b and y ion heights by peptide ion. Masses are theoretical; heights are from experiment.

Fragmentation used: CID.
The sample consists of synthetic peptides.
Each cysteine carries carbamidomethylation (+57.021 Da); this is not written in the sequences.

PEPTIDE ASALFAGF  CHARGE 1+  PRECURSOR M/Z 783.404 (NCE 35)
223.11, 1 (y2);
294.14, 4 (y3);
343.20, 10 (b4);
441.21, 29 (y4);
490.27, 55 (b5);
554.30, 13 (y5);
561.30, 100 (b6);
618.32, 100 (b7);
625.33, 12 (y6);
712.37, 3 (y7)

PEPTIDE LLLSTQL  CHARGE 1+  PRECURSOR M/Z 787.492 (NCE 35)
227.18, 2 (b2);
260.16, 4 (y2);
340.26, 11 (b3);
361.21, 10 (y3);
427.29, 8 (b4);
448.24, 20 (y4);
528.34, 19 (b5);
561.32, 37 (y5);
656.40, 100 (b6);
674.41, 10 (y6)

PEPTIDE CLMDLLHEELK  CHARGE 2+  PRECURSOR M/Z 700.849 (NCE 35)
260.20, 8 (y2);
441.26, 17 (y7²⁺);
520.19, 17 (b4);
571.25, 17 (b9²⁺);
633.27, 58 (b5);
655.34, 8 (y5);
768.43, 100 (y6);
881.51, 25 (y7);
996.54, 8 (y8);
1141.50, 42 (b9);
1254.59, 42 (b10)

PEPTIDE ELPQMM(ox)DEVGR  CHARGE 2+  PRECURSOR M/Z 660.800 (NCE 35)
232.14, 3 (y2);
331.21, 2 (y3);
539.74, 100 (y9²⁺);
575.28, 3 (y5);
722.31, 4 (y6);
853.35, 4 (y7);
1078.47, 3 (y9)

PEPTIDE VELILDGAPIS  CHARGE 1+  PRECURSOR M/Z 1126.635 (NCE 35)
455.29, 1 (b4);
568.37, 2 (b5);
672.36, 1 (y7);
683.40, 4 (b6);
740.42, 3 (b7);
785.44, 2 (y8);
811.46, 100 (b8);
898.52, 3 (y9);
908.51, 4 (b9);
1021.59, 28 (b10)

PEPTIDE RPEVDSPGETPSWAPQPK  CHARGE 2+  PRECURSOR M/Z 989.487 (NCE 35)
383.20, 4 (b3);
469.28, 33 (y4);
482.27, 3 (b4);
540.31, 13 (y5);
583.28, 3 (b11²⁺);
597.30, 82 (b5);
684.33, 10 (b6);
691.34, 1 (y13²⁺);
719.83, 2 (b13²⁺);
726.39, 6 (y6);
755.35, 5 (b14²⁺);
803.88, 1 (b15²⁺);
813.43, 2 (y7);
838.41, 3 (b8);
867.91, 7 (b16²⁺);
910.48, 25 (y8);
911.44, 7 (y17²⁺);
916.43, 4 (b17²⁺);
967.45, 50 (b9);
1011.53, 17 (y9);
1068.50, 22 (b10);
1197.59, 5 (y11);
1252.58, 7 (b12);
1294.64, 15 (y12);
1381.67, 89 (y13);
1438.66, 20 (b13);
1496.70, 3 (y14);
1509.70, 100 (b14);
1595.77, 4 (y15);
1606.75, 2 (b15);
1724.81, 8 (y16);
1734.81, 34 (b16);
1821.87, 3 (y17)

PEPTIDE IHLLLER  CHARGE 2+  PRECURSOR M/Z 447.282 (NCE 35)
175.12, 8 (y1);
251.15, 58 (b2);
304.16, 3 (y2);
364.23, 24 (b3);
390.74, 50 (y6²⁺);
417.25, 9 (y3);
477.32, 5 (b4);
530.33, 29 (y4);
590.40, 3 (b5);
643.41, 100 (y5);
719.45, 7 (b6);
780.47, 2 (y6)

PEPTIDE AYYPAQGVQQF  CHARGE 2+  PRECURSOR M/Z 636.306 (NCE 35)
235.11, 14 (b2);
294.14, 21 (y2);
398.17, 40 (b3);
422.20, 23 (y3);
495.22, 9 (b4);
521.27, 12 (y4);
566.26, 23 (b5);
578.29, 35 (y5);
694.32, 37 (b6);
706.35, 28 (y6);
751.34, 7 (b7);
777.39, 5 (y7);
850.41, 30 (b8);
874.44, 100 (y8);
978.47, 21 (b9);
1106.53, 16 (b10)

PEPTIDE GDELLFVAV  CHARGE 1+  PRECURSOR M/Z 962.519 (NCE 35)
528.27, 6 (b5);
548.34, 1 (y5);
661.43, 3 (y6);
675.33, 17 (b6);
774.40, 95 (b7);
845.44, 100 (b8);
905.50, 1 (y8)

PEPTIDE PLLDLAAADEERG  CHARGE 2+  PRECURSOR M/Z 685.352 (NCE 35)
211.14, 16 (b2);
232.14, 4 (y2);
324.23, 12 (b3);
361.18, 12 (y3);
409.69, 4 (y8²⁺);
439.26, 55 (b4);
466.23, 4 (y9²⁺);
490.23, 23 (y4);
552.34, 52 (b5);
580.28, 5 (y11²⁺);
605.25, 59 (y5);
623.38, 48 (b6);
636.83, 11 (y12²⁺);
647.84, 48 (b12²⁺);
676.29, 89 (y6);
694.41, 12 (b7);
747.33, 91 (y7);
765.45, 21 (b8);
818.36, 100 (y8);
880.48, 12 (b9);
931.45, 48 (y9);
1009.52, 7 (b10);
1046.47, 41 (y10);
1138.56, 9 (b11);
1159.56, 48 (y11);
1272.64, 5 (y12)

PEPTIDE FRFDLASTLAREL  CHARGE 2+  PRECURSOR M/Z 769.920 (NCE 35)
304.18, 6 (b2);
375.70, 2 (b6²⁺);
417.25, 3 (y3);
451.25, 3 (b3);
469.74, 8 (b8²⁺);
488.28, 5 (y4);
526.28, 5 (b9²⁺);
566.27, 82 (b4);
601.37, 5 (y5);
618.34, 5 (y11²⁺);
639.85, 37 (b11²⁺);
679.36, 8 (b5);
696.39, 10 (y12²⁺);
702.41, 8 (y6);
704.37, 27 (b12²⁺);
750.39, 10 (b6);
789.45, 19 (y7);
837.43, 5 (b7);
860.48, 29 (y8);
938.47, 8 (b8);
973.57, 100 (y9);
1051.56, 11 (b9);
1088.59, 13 (y10);
1122.59, 13 (b10);
1235.66, 26 (y11)

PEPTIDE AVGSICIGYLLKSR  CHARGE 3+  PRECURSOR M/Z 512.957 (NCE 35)
171.11, 13 (b2);
315.17, 1 (b4);
428.25, 3 (b5);
475.30, 1 (y8²⁺);
555.31, 20 (y9²⁺);
611.85, 9 (y10²⁺);
655.37, 6 (y11²⁺);
683.88, 100 (y12²⁺);
733.41, 1 (y13²⁺)

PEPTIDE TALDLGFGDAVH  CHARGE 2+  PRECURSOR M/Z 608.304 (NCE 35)
286.18, 5 (b3);
326.18, 4 (y3);
401.20, 19 (b4);
408.21, 2 (y8²⁺);
441.21, 8 (y4);
498.23, 42 (y5);
514.29, 37 (b5);
522.26, 49 (y10²⁺);
557.78, 3 (y11²⁺);
571.31, 16 (b6);
645.30, 31 (y6);
702.32, 100 (y7);
718.38, 20 (b7);
775.40, 4 (b8);
815.40, 26 (y8);
890.43, 4 (b9);
930.43, 33 (y9);
961.46, 1 (b10);
1043.52, 19 (y10);
1060.53, 4 (b11)